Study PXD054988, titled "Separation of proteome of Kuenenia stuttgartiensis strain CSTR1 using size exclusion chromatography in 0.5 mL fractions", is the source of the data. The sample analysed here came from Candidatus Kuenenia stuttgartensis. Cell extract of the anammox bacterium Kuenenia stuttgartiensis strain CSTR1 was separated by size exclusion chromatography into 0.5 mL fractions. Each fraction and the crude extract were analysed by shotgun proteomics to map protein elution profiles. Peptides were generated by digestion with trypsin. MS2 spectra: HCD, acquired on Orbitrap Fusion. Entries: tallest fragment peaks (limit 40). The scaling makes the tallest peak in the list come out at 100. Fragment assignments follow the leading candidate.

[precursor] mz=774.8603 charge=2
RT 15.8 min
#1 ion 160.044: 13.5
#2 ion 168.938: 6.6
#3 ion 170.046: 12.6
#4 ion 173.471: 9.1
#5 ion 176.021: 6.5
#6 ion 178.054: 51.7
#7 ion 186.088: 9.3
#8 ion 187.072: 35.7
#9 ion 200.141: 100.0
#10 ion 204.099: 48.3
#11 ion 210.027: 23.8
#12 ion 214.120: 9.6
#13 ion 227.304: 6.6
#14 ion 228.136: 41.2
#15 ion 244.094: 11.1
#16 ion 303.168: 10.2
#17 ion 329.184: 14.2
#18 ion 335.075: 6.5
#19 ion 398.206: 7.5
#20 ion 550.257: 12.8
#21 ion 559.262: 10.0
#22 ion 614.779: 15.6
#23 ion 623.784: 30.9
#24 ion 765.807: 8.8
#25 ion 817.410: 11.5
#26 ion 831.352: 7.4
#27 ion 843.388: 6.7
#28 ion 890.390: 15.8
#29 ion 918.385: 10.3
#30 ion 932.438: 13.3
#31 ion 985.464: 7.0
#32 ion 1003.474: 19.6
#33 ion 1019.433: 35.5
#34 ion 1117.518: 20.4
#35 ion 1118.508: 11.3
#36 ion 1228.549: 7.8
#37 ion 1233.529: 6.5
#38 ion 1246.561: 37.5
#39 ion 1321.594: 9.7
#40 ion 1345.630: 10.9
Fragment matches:
y2-H2O 186.088
y2-NH3 187.072
a2 200.141
y2 204.099
int VN 214.120
b2 228.136
int NE 244.094
y3 303.168
b3 329.184
b4-H2O 398.206
b11-H2O++ 550.257
b11++ 559.262
b12-H2O++ 614.779
b12++ 623.784
b8 817.410
y9 918.385
b9 932.438
b10-H2O 985.464
b10 1003.474
b11 1117.518
b12-H2O 1228.549
b12 1246.561
y13 1321.594
b13 1345.630
Top hit: [Carbamidomethyl]-GLTSSKGEDANEVNA [70%]
Observed mass: 1547.706 Da